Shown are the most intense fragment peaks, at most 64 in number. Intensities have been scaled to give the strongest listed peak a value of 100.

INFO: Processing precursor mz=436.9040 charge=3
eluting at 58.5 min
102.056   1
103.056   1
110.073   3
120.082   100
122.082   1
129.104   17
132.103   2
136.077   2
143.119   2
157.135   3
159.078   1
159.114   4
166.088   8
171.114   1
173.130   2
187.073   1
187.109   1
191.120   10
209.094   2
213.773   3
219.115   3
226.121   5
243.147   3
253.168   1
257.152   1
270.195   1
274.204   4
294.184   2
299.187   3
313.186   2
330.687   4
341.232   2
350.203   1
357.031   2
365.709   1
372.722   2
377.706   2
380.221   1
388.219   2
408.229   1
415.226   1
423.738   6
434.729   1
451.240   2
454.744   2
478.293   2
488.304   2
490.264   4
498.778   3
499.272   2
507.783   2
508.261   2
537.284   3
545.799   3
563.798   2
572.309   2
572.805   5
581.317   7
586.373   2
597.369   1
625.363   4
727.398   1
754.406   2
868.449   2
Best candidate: FAIRHFENKF
Posterior probability: 99%
Mods: none
Molecular formula: C63H89N17O14
Monoisotopic mass: 1307.6775 Da
Mass error: +9.7 ppm
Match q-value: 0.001
Organism: Homo sapiens
Ions assigned:
* 102.056 = E immonium
* 110.073 = H immonium
* 120.082 = F immonium
* 166.088 = y1
* 191.120 = a2
* 219.115 = b2
* 243.147 = int(NK)
* 270.195 = int(IR)
* 294.184 = y2
* 313.186 = b5++
* 341.232 = int(AIR)
* 408.229 = y3
* 451.240 = b7++
* 478.293 = int(AIRH)
* 488.304 = b4
* 508.261 = b8++
* 545.799 = y8++
* 563.798 = b9-NH3++
* 572.309 = b9++
* 572.805 = y9-NH3++
* 581.317 = y9++
* 597.369 = a5
* 625.363 = b5

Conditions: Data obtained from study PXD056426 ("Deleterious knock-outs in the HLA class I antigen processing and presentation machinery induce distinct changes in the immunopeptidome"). The sample material stems from Homo sapiens. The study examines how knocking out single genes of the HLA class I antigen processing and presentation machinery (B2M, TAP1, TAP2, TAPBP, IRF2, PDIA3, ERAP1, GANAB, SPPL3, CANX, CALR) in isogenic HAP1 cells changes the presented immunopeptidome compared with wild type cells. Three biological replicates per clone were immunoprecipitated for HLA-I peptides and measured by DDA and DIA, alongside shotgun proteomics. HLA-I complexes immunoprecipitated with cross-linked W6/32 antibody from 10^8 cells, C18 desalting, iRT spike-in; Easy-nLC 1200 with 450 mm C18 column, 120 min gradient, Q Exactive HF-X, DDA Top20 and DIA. No protease step here; the peptides were measured undigested. Fragmented using HCD.